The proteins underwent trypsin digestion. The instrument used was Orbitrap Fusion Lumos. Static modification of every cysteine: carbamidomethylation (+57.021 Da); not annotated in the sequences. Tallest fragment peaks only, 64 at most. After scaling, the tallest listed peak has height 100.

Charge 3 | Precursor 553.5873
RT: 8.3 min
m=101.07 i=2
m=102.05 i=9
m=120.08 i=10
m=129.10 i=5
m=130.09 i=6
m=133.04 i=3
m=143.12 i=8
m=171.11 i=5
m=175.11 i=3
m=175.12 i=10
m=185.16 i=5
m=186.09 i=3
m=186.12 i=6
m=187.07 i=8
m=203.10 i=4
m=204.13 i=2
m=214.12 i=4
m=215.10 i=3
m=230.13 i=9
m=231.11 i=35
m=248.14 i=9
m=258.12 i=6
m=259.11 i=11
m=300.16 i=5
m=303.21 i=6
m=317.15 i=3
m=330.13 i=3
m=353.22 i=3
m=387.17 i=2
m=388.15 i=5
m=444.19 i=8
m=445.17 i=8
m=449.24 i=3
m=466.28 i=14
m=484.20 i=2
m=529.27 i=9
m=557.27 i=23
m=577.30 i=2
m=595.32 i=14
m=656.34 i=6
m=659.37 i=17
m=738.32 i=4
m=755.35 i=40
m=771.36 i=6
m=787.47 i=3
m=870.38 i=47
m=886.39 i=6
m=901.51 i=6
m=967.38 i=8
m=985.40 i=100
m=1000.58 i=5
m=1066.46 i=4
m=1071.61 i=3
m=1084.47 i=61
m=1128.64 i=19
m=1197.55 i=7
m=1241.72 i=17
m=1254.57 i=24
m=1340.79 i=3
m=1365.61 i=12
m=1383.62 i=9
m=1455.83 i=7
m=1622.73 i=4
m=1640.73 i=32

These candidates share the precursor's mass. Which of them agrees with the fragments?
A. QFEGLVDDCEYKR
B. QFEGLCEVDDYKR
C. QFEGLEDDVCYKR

It's A: QFEGLVDDCEYKR. The b and y ion matches total 11 for A, 7 for B and 7 for C.

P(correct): 99%
Ion assignments:
- 101.07: a1+
- 102.05: imm E
- 120.08: imm F
- 133.04: imm C(cam)
- 143.12: internal GL-CO
- 171.11: internal GL
- 175.12: y1+
- 187.07: internal EG
- 215.10: internal VD
- 248.14: a2+
- 258.12: b2-H2O+
- 259.11: b2-NH3+
- 300.16: internal EGL
- 303.21: y2+
- 330.13: internal VDD
- 387.17: b3-H2O+
- 388.15: b3-NH3+
- 444.19: b4-H2O+
- 445.17: b4-NH3+
- 466.28: y3+
- 484.20: y7-H2O++
- 557.27: b5-H2O+
- 577.30: y4-H2O+
- 595.32: y4+
- 656.34: b6-H2O+
- 738.32: y5-NH3+
- 755.35: y5+
- 771.36: b7-H2O+
- 870.38: y6+
- 886.39: b8-H2O+
- 967.38: y7-H2O+
- 985.40: y7+
- 1066.46: y8-H2O+
- 1084.47: y8+
- 1197.55: y9+
- 1254.57: y10+
- 1365.61: y11-H2O+
- 1383.62: y11+